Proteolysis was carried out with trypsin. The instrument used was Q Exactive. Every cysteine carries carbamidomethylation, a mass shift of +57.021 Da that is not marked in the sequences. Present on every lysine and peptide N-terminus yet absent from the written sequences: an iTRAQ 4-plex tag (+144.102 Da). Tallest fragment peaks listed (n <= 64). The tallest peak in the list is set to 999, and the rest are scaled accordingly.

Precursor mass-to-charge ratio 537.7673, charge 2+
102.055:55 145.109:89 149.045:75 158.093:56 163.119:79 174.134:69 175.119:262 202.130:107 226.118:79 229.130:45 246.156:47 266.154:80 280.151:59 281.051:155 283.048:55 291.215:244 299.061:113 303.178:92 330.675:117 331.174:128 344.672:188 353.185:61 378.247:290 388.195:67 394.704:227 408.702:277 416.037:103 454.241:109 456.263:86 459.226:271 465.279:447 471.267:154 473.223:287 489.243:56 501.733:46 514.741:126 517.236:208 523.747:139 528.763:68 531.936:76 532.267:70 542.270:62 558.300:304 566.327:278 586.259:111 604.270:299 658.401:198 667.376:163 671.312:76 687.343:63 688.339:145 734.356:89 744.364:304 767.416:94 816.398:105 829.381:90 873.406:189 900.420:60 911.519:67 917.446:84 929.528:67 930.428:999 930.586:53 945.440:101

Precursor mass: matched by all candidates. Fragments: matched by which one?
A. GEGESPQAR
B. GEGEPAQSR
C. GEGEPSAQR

Answer: A

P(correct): 99%
Assignments:
175.119	y1
246.156	y2
471.267	y4
558.300	y5
687.343	y6
744.364	y7
873.406	y8
202.130	b1
331.174	b2
388.195	b3
517.236	b4
604.270	b5
829.381	b7
900.420	b8
158.093	y1-NH3
229.130	y2-NH3
454.241	y4-NH3
586.259	b5-H2O
174.134	a1
303.178	a2
489.243	a4
528.763	prec-H2O++
102.055	E immonium
145.109	cleaved tag